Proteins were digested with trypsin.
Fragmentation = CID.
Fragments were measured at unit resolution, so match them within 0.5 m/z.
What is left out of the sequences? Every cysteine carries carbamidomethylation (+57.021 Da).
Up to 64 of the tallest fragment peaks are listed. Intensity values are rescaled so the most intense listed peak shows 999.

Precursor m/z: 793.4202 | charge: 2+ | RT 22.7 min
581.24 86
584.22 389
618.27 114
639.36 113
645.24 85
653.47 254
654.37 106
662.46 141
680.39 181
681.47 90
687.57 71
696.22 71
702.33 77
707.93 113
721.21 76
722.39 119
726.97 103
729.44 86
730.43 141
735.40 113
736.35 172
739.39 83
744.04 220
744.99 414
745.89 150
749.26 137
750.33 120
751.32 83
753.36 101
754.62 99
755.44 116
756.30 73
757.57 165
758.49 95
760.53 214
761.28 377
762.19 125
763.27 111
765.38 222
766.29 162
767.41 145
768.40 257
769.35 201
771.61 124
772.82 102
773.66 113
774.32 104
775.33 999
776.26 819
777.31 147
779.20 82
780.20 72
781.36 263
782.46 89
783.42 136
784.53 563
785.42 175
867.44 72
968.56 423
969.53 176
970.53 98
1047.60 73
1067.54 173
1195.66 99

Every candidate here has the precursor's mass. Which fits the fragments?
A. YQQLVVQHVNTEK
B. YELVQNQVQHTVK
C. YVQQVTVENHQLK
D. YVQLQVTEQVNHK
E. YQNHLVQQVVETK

C, that is, YVQQVTVENHQLK. Number of matched b and y ions: 2 for A, 0 for B, 8 for C, 3 for D and 1 for E.

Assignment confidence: 99%
Peak annotations: 618.27 b5, 639.36 y5, 662.46 y11++, 702.33 b6-NH3, 768.40 y6, 784.53 precursor-H2O++, 867.44 y7, 968.56 y8, 969.53 y8 isotope, 1067.54 y9, 1195.66 y10